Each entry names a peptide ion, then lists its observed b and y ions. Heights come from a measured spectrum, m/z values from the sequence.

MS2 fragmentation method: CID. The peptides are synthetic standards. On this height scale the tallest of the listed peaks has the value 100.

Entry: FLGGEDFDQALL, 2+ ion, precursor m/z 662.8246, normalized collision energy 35
```text
245.186		22.4 [y2]
261.160		7.9 [b2]
316.223		3.3 [y3]
375.203		1.5 [b4]
444.282		11.4 [y4]
504.245		21.8 [b5]
559.309		13.7 [y5]
619.272		44.5 [b6]
706.377		2.1 [y6]
766.341		11.0 [b7]
821.404		10.6 [y7]
950.447		1.8 [y8]
1007.468		4.6 [y9]
1009.426		14.8 [b9]
1064.490		12.3 [y10]
1080.463		100.0 [b10]
1177.573		1.4 [y11]
1193.547		24.1 [b11]
```

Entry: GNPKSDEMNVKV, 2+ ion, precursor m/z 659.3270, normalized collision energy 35
```text
246.181		8.6 [y2]
269.124		3.7 [b3]
300.143		6.1 [b6^2+]
345.250		2.7 [y3]
360.191		6.1 [y6^2+]
364.664		0.3 [b7^2+]
397.219		2.1 [b4]
430.184		0.3 [b8^2+]
459.293		2.8 [y4]
484.251		7.1 [b5]
487.206		3.0 [b9^2+]
525.268		8.1 [y9^2+]
536.740		4.4 [b10^2+]
573.795		100.0 [y10^2+]
590.333		5.9 [y5]
599.278		8.7 [b6]
600.788		16.6 [b11^2+]
630.816		4.0 [y11^2+]
719.376		7.6 [y6]
728.321		4.3 [b7]
834.403		4.4 [y7]
859.361		3.2 [b8]
921.435		29.3 [y8]
973.404		6.2 [b9]
1049.530		2.7 [y9]
1072.473		29.5 [b10]
1146.582		5.2 [y10]
1200.568		0.5 [b11]
```

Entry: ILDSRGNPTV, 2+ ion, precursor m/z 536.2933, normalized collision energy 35
```text
219.134		4.0 [y2]
227.175		22.0 [b2]
316.187		64.8 [y3]
321.682		0.1 [b6^2+]
342.202		5.4 [b3]
378.704		2.2 [b7^2+]
423.209		24.0 [y8^2+]
427.230		12.0 [b8^2+]
429.234		1.3 [b4]
430.230		1.6 [y4]
477.754		91.3 [b9^2+]
479.751		10.9 [y9^2+]
487.251		10.6 [y5]
585.336		5.6 [b5]
642.357		3.0 [b6]
643.352		2.8 [y6]
730.384		9.6 [y7]
756.400		100.0 [b7]
845.411		66.4 [y8]
853.453		0.7 [b8]
954.500		2.7 [b9]
958.495		2.7 [y9]
```

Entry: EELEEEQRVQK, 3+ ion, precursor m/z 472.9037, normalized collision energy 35
```text
147.113		1.1 [y1]
259.092		2.0 [b2]
265.674		2.4 [y4^2+]
275.171		1.2 [y2]
329.703		4.9 [y5^2+]
372.177		2.3 [b3]
374.240		1.2 [y3]
394.225		20.1 [y6^2+]
458.746		100.0 [y7^2+]
501.219		0.2 [b4]
523.267		71.7 [y8^2+]
571.770		0.7 [b9^2+]
579.809		42.1 [y9^2+]
630.262		0.3 [b5]
644.331		0.1 [y10^2+]
658.399		0.1 [y5]
```

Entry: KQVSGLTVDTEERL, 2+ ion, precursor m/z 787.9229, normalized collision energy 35
```text
257.161		7.2 [b2]
288.203		12.8 [y2]
356.229		9.4 [b3]
407.245		0.2 [b8^2+]
417.246		36.5 [y3]
431.219		1.6 [y7^2+]
443.261		8.5 [b4]
500.283		5.8 [b5]
515.282		1.0 [b10^2+]
546.288		10.3 [y4]
566.796		1.4 [y10^2+]
610.312		2.0 [y11^2+]
613.367		34.1 [b6]
644.325		1.3 [b12^2+]
647.336		100.0 [y5]
714.414		14.8 [b7]
722.376		26.7 [b13^2+]
723.875		23.8 [y13^2+]
762.363		64.0 [y6]
813.483		18.8 [b8]
861.431		40.8 [y7]
928.510		58.6 [b9]
962.479		96.8 [y8]
1029.557		3.8 [b10]
1075.563		17.6 [y9]
1132.584		43.1 [y10]
1158.600		25.2 [b11]
1219.616		92.9 [y11]
1287.643		9.3 [b12]
1318.685		84.0 [y12]
1446.743		20.0 [y13]
```

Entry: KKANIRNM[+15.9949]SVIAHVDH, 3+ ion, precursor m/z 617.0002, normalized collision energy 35
```text
185.590		0.1 [y3^2+]
254.119		1.3 [y4^2+]
257.197		1.8 [b2]
271.104		9.8 [y2]
278.184		0.1 [b5^2+]
289.638		0.5 [y5^2+]
328.234		0.9 [b3]
346.180		0.5 [y6^2+]
356.235		1.0 [b6^2+]
370.172		5.5 [y3]
413.256		0.9 [b7^2+]
439.230		0.6 [y8^2+]
442.277		2.7 [b4]
486.774		1.2 [b8^2+]
507.231		6.3 [y4]
512.748		1.8 [y9^2+]
530.290		3.9 [b9^2+]
555.361		2.0 [b5]
569.769		8.1 [y10^2+]
578.268		27.8 [y5]
579.824		21.5 [b10^2+]
636.366		5.4 [b11^2+]
647.820		3.0 [y11^2+]
671.885		7.9 [b12^2+]
691.352		8.8 [y6]
704.362		3.7 [y12^2+]
711.462		1.9 [b6]
740.414		19.1 [b13^2+]
761.383		8.1 [y13^2+]
789.948		37.2 [b14^2+]
790.421		37.2 [y7]
796.902		57.8 [y14^2+]
847.462		100.0 [b15^2+]
860.949		55.0 [y15^2+]
877.453		1.4 [y8]
972.541		0.2 [b8]
1024.488		0.5 [y9]
1059.573		0.3 [b9]
1138.531		0.3 [y10]
1158.641		0.4 [b10]
1271.725		0.6 [b11]
1294.632		0.1 [y11]
1342.762		1.1 [b12]
```

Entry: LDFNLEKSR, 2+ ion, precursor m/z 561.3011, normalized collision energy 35
```text
175.119		1.2 [y1]
229.118		2.5 [b2]
260.148		0.1 [y4^2+]
262.151		8.4 [y2]
373.711		3.2 [y6^2+]
376.187		1.1 [b3]
390.246		10.3 [y3]
430.729		0.1 [b7^2+]
447.246		100.0 [y7^2+]
474.245		0.3 [b8^2+]
490.230		3.5 [b4]
504.759		20.1 [y8^2+]
519.289		15.7 [y4]
603.314		2.5 [b5]
632.373		10.8 [y5]
732.356		2.4 [b6]
746.416		9.3 [y6]
860.451		0.4 [b7]
893.484		6.6 [y7]
947.483		1.1 [b8]
1008.511		1.3 [y8]
```

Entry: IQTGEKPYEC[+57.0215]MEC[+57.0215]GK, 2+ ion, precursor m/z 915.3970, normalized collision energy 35
```text
343.198		1.8 [b3]
364.165		11.3 [y3]
400.219		1.4 [b4]
457.164		0.8 [y7^2+]
459.240		0.4 [b8^2+]
493.208		4.8 [y4]
529.262		6.6 [b5]
538.696		0.1 [y8^2+]
603.777		0.4 [b10^2+]
624.248		5.0 [y5]
651.270		5.8 [y10^2+]
657.357		6.8 [b6]
669.297		0.5 [b11^2+]
715.791		0.7 [y11^2+]
733.818		0.6 [b12^2+]
744.302		5.3 [y12^2+]
754.409		1.5 [b7]
784.279		14.9 [y6]
794.826		48.8 [y13^2+]
813.833		0.5 [b13^2+]
842.344		2.2 [b14^2+]
858.855		5.2 [y14^2+]
917.473		0.1 [b8]
1046.515		6.8 [b9]
1076.385		3.7 [y8]
1173.437		100.0 [y9]
1206.546		2.5 [b10]
1301.532		18.9 [y10]
1337.586		4.6 [b11]
1430.575		2.7 [y11]
1466.629		9.7 [b12]
1487.596		5.8 [y12]
1588.644		12.7 [y13]
1626.660		2.2 [b13]
1683.681		1.1 [b14]
1716.703		0.1 [y14]
```

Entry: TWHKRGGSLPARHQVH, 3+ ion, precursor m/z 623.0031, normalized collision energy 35
```text
255.145		1.4 [y2]
277.148		0.1 [b4^2+]
288.134		1.4 [b2]
338.686		0.1 [y5^2+]
355.198		0.1 [b5^2+]
383.204		0.1 [y3]
422.730		6.6 [y7^2+]
425.193		1.6 [b3]
455.736		0.1 [b8^2+]
479.272		1.1 [y8^2+]
512.278		10.8 [b9^2+]
520.263		0.7 [y4]
522.789		0.5 [y9^2+]
553.288		0.7 [b4]
596.323		3.2 [b11^2+]
657.861		2.4 [y12^2+]
674.373		2.9 [b12^2+]
709.389		0.7 [b5]
721.908		7.8 [y13^2+]
742.903		4.5 [b13^2+]
747.401		0.5 [y6]
766.411		0.6 [b6]
790.437		17.9 [y14^2+]
806.932		15.3 [b14^2+]
823.432		0.1 [b7]
844.454		10.5 [y7]
856.466		100.0 [b15^2+]
883.477		0.1 [y15^2+]
910.464		0.1 [b8]
957.538		0.3 [y8]
1023.548		2.9 [b9]
1044.570		0.1 [y9]
1158.613		0.2 [y11]
1347.739		0.1 [b12]
```

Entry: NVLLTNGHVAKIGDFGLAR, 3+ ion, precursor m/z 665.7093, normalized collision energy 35
```text
214.119		6.5 [b2]
246.156		0.6 [y2]
282.169		0.9 [y5^2+]
327.203		14.2 [b3]
359.240		0.7 [y3]
368.193		0.2 [y7^2+]
416.262		3.2 [y4]
424.735		1.8 [y8^2+]
425.233		1.8 [b8^2+]
440.287		7.3 [b4]
510.285		2.2 [b10^2+]
524.301		3.6 [y10^2+]
541.334		4.8 [b5]
563.330		10.4 [y5]
574.333		5.6 [b11^2+]
630.875		8.9 [b12^2+]
642.365		7.9 [y12^2+]
655.377		2.8 [b6]
659.385		4.0 [b13^2+]
670.875		1.4 [y13^2+]
678.357		2.9 [y6]
712.399		1.3 [b7]
716.899		4.8 [b14^2+]
727.897		14.1 [y14^2+]
735.378		11.1 [y7]
778.421		42.6 [y15^2+]
790.433		14.7 [b15^2+]
834.963		55.5 [y16^2+]
848.462		4.2 [y8]
849.458		5.5 [b8]
875.486		1.8 [b17^2+]
891.505		100.0 [y17^2+]
948.526		6.3 [b9]
976.557		1.1 [y9]
1019.563		2.4 [b10]
1047.595		1.0 [y10]
1146.663		0.9 [y11]
1147.658		1.6 [b11]
1317.764		0.1 [b13]
1340.743		0.2 [y13]
1454.786		0.3 [y14]
```

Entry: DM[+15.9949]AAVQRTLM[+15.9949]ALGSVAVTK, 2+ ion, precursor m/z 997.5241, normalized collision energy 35
```text
334.107		0.9 [b3]
347.229		5.4 [y3]
405.144		4.1 [b4]
418.266		14.0 [y4]
423.258		1.3 [y9^2+]
496.776		1.9 [y10^2+]
504.212		2.4 [b5]
517.334		5.4 [y5]
553.318		2.4 [y11^2+]
575.273		5.4 [b10^2+]
604.366		5.4 [y6]
610.792		17.5 [b11^2+]
632.271		2.5 [b6]
661.388		17.8 [y7]
667.334		14.3 [b12^2+]
695.844		7.6 [b13^2+]
739.361		10.0 [b14^2+]
774.472		9.8 [y8]
788.372		6.1 [b7]
795.456		8.4 [y15^2+]
824.413		10.8 [b16^2+]
845.509		10.8 [y9]
866.493		13.1 [y17^2+]
873.948		4.4 [b17^2+]
889.420		8.2 [b8]
924.471		23.6 [b18^2+]
940.011		100.0 [y18^2+]
1002.504		4.4 [b9]
1105.629		3.4 [y11]
1149.539		7.6 [b10]
1206.676		10.2 [y12]
1220.576		9.0 [b11]
1333.660		15.0 [b12]
1362.777		2.6 [y13]
1390.682		4.9 [b13]
1477.714		2.7 [b14]
1490.836		2.4 [y14]
1576.782		11.0 [b15]
1589.904		2.4 [y15]
1647.819		8.4 [b16]
1660.941		0.6 [y16]
1731.979		0.2 [y17]
1746.888		7.3 [b17]
1847.935		2.1 [b18]
```

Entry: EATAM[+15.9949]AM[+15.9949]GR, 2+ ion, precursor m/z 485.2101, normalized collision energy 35
```text
175.119		9.0 [y1]
201.087		8.9 [b2]
232.140		16.3 [y2]
334.646		26.5 [y6^2+]
379.176		27.2 [y3]
385.170		98.1 [y7^2+]
450.213		100.0 [y4]
520.207		33.3 [b5]
597.248		81.0 [y5]
668.285		20.5 [y6]
738.280		3.0 [b7]
769.333		13.4 [y7]
795.301		2.8 [b8]
```

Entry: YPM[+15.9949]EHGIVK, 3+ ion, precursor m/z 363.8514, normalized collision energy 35
```text
147.113		4.8 [y1]
180.136		0.1 [y3^2+]
208.647		0.1 [y4^2+]
246.181		1.4 [y2]
261.123		1.4 [b2]
277.176		0.6 [y5^2+]
337.634		4.2 [b5^2+]
341.698		0.9 [y6^2+]
359.265		0.1 [y3]
408.159		0.1 [b3]
415.215		11.7 [y7^2+]
416.287		4.7 [y4]
422.687		3.0 [b7^2+]
463.742		100.0 [y8^2+]
472.221		2.3 [b8^2+]
537.201		0.4 [b4]
553.346		0.5 [y5]
674.260		0.1 [b5]
682.388		1.1 [y6]
731.282		0.2 [b6]
829.424		0.2 [y7]
844.366		0.5 [b7]
926.476		0.1 [y8]
```